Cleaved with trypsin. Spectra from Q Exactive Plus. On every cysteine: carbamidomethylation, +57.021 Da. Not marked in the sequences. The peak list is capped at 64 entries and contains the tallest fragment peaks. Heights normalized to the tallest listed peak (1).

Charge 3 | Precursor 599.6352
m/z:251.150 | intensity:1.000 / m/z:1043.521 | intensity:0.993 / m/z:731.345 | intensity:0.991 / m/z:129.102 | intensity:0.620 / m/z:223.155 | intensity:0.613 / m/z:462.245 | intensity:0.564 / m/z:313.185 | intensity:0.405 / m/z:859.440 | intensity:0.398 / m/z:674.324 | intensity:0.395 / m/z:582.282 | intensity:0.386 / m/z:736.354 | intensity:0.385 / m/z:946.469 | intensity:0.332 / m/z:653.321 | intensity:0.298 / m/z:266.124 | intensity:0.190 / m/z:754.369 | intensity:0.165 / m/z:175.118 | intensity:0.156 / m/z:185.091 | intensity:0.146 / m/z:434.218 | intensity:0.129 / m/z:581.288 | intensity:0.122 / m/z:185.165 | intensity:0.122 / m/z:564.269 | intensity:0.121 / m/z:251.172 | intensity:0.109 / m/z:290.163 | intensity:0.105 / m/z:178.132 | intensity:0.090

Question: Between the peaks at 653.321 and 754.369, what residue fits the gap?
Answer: The step is 101.048; threonine (T) has residue mass 101.048 and matches it.

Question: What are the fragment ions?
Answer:
175.118 → y1
185.091 → internal-PS
223.155 → a2
251.150 → b2
313.185 → internal-PSK
462.245 → y3
564.269 → b5-H2O
582.282 → b5
653.321 → b6
674.324 → y5
731.345 → y6
736.354 → b7-H2O
754.369 → b7
859.440 → y7
946.469 → y8
1043.521 → y9

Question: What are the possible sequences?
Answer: HLTTEATPSKGPDTWR [0.99]

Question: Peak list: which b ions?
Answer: b2, b5, b6 and b7.

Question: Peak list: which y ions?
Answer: y1, y3, y5, y6, y7, y8 and y9.

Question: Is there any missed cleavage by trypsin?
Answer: 1 (after K10).